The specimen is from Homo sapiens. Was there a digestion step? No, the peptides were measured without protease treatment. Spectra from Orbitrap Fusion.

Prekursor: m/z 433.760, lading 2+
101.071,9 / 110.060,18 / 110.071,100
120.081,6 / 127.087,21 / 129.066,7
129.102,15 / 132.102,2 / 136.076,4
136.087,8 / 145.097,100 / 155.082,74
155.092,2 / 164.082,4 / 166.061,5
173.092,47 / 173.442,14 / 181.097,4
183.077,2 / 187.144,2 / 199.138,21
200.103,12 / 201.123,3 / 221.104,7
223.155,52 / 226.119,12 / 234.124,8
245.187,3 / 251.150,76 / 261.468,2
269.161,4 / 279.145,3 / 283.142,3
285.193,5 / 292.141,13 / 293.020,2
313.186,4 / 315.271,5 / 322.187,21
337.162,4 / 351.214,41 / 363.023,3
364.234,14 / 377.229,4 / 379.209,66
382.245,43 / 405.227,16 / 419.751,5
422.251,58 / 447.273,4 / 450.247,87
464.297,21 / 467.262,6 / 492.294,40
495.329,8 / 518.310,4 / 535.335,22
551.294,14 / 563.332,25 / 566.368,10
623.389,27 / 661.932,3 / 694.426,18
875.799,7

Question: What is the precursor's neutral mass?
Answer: The neutral mass is 865.505 Da, from (m/z − 1.00728) × 2.

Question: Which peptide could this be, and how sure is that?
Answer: ATAGALHIL
Reliability: 99%

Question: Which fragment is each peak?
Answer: 110.071 immonium H; 132.102 y1; 145.097 a2; 155.082 b2-H2O; 173.092 b2; 200.103 int. AGA; 226.119 b3-H2O; 245.187 y2; 283.142 b4-H2O; 313.186 int. AGAL; 322.187 int. ALH; 364.234 y3-H2O; 379.209 int. GALH; 382.245 y3; 467.262 b6-H2O; 495.329 y4; 566.368 y5; 623.389 y6; 694.426 y7

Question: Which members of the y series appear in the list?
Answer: y1, y2, y3, y4, y5, y6 and y7.